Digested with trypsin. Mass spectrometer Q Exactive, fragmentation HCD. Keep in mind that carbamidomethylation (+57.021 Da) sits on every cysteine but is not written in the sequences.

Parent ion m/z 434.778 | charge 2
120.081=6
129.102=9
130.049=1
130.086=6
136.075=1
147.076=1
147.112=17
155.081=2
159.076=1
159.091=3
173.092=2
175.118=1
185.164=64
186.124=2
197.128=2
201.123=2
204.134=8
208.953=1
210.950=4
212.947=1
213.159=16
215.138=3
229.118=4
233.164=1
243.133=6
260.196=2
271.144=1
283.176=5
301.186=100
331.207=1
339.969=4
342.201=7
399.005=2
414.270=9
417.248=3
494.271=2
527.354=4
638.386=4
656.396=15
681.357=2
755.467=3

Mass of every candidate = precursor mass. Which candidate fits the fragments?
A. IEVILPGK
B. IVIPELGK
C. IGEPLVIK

Choose A, IEVILPGK. b and y ions matched to peaks: 8 for A, 5 for B and 3 for C.

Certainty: near certain, 99%
Peak assignments: 129.102 is y1-H2O, 130.086 is y1-NH3, 147.112 is y1, 155.081 is internal-PG, 185.164 is internal-VI-CO, 186.124 is y2-H2O, 201.123 is internal-EV-CO, 204.134 is y2, 213.159 is internal-VI, 215.138 is a2, 229.118 is internal-EV, 243.133 is b2, 283.176 is y3-H2O, 301.186 is y3, 342.201 is b3, 414.270 is y4, 527.354 is y5, 755.467 is y7